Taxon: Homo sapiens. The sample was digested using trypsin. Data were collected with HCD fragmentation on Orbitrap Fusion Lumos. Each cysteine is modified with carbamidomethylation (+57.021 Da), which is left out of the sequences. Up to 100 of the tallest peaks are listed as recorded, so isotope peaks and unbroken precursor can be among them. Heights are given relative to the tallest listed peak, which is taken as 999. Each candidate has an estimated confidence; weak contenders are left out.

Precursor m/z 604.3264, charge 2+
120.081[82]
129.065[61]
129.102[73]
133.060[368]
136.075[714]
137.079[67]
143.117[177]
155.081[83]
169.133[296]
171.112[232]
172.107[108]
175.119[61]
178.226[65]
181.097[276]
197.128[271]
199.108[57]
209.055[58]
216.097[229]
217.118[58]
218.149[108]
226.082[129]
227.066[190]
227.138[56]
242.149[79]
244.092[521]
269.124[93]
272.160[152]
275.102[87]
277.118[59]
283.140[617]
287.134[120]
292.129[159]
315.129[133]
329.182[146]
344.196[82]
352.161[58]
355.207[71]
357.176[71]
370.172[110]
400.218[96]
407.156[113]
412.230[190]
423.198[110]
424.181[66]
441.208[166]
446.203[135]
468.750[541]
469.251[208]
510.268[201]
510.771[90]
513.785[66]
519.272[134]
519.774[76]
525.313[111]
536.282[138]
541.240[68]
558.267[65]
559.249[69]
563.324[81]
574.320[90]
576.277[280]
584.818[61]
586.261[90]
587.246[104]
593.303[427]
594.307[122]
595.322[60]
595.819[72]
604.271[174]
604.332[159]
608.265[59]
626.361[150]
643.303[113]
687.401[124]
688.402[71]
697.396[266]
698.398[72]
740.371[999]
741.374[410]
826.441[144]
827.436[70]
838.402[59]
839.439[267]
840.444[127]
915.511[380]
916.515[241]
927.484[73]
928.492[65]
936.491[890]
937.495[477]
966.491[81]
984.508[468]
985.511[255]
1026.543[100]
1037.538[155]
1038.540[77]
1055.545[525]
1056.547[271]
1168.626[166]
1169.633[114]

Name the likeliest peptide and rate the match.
{"GLTPVFGPYTR": "99%"}

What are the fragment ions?
175.119 (y1) | 536.282 (y4) | 593.303 (y5) | 740.371 (y6) | 839.439 (y7) | 936.491 (y8) | 468.750 (y8(2+)) | 1037.538 (y9) | 519.272 (y9(2+)) | 171.112 (b2) | 272.160 (b3) | 576.277 (y5-NH3) | 510.268 (y9-H2O(2+)) | 143.117 (a2) | 595.322 (precursor-H2O(2+)) | 344.196 (PVF internal) | 120.081 (imm. F) | 136.075 (imm. Y) | 137.079 (imm. Y M+1) | 469.251 (y8(2+) M+1) | 510.771 (y9-H2O(2+) M+1) | 519.774 (y9(2+) M+1) | 594.307 (y5 M+1) | 595.819 (precursor-H2O(2+) M+1) | 741.374 (y6 M+1) | 840.444 (y7 M+1) | 937.495 (y8 M+1) | 1038.540 (y9 M+1)